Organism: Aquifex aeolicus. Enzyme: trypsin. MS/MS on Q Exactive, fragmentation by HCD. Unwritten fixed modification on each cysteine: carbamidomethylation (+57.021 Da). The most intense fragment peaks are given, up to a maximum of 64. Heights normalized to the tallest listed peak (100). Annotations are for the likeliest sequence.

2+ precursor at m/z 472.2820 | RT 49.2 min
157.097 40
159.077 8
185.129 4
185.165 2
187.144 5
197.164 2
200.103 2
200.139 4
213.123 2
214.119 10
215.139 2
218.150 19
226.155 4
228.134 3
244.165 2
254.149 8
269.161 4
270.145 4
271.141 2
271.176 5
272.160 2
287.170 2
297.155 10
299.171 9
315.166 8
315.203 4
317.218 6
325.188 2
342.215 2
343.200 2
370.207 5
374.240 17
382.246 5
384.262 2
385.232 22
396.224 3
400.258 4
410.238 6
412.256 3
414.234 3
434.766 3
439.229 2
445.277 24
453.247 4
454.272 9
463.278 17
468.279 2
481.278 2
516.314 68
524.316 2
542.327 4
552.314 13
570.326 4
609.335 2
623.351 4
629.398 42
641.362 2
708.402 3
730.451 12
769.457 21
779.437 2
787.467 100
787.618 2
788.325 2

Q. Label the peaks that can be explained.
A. b(2) 157.10 | internal GT 159.08 | internal IA 185.13 | internal TI-28 187.14 | internal AAG 200.10 | y(2)-18 200.14 | b(3) 214.12 | internal TI 215.14 | y(2) 218.15 | internal AGV 228.13 | internal GTI-18 254.15 | internal GTI 272.16 | a(4) 287.17 | b(4)-18 297.16 | internal AAGV 299.17 | b(4) 315.17 | y(7)(2+) 315.20 | y(3) 317.22 | internal GTIA 343.20 | y(4) 374.24 | y(9)-18(2+) 385.23 | b(5)-18 410.24 | y(10)-18(2+) 434.77 | y(5) 445.28 | precursor-18(2+) 463.28 | b(6)-18 481.28 | y(6) 516.31 | a(7) 542.33 | b(7)-18 552.31 | b(7) 570.33 | b(8)-18 609.34 | y(7) 629.40 | b(9)-18 708.40 | y(8) 730.45 | y(9)-18 769.46 | b(10)-18 779.44 | y(9) 787.47

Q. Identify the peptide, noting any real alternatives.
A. GVGTIAAGVAK - high